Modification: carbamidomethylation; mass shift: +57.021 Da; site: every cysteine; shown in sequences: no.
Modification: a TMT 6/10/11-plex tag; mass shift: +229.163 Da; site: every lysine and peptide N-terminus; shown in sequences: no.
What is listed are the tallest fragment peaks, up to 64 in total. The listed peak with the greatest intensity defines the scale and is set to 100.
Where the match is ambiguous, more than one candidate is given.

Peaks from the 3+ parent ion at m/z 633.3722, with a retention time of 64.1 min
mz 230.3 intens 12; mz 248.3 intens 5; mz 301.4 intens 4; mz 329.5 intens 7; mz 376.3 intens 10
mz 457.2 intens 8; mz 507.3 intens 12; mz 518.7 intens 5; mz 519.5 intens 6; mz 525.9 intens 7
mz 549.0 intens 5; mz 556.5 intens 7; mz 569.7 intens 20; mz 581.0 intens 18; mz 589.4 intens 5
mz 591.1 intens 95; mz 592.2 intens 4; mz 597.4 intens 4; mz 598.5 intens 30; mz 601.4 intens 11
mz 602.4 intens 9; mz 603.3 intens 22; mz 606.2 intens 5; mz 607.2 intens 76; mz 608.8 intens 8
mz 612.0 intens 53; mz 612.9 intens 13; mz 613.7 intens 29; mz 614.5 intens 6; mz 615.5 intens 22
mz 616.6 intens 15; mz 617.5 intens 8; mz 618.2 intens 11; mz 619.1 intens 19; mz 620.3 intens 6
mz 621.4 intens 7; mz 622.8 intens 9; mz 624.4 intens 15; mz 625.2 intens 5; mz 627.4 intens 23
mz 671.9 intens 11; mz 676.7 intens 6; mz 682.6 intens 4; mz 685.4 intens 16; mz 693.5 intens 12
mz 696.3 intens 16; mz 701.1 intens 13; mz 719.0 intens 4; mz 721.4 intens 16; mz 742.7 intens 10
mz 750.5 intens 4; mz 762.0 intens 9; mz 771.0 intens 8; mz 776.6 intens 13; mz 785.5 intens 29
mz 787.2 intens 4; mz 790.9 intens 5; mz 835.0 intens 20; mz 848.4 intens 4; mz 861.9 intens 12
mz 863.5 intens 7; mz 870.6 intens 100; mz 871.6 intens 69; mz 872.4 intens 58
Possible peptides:
- VQVEYKGEMK, probability 99%
Mods: only the fixed ones; Molecular formula: C77[13C]12H147N16[15N]3O23S; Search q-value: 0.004
Peak assignments: 376.3 -> y1 | 457.2 -> b2 | 507.3 -> y2 | 525.9 -> y5++ | 556.5 -> b3 | 603.3 -> b6++ | 607.2 -> y6++ | 627.4 -> parent-H2O+++ | 671.9 -> y7++ | 685.4 -> b4 | 693.5 -> y4 | 696.3 -> b8++ | 721.4 -> y8++ | 762.0 -> b9++ | 785.5 -> y9++ | 848.4 -> b5

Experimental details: Taxon: Mus musculus. Digestion: trypsin. Acquired with CID fragmentation. Fragments were measured at unit resolution, so match them within 0.5 m/z.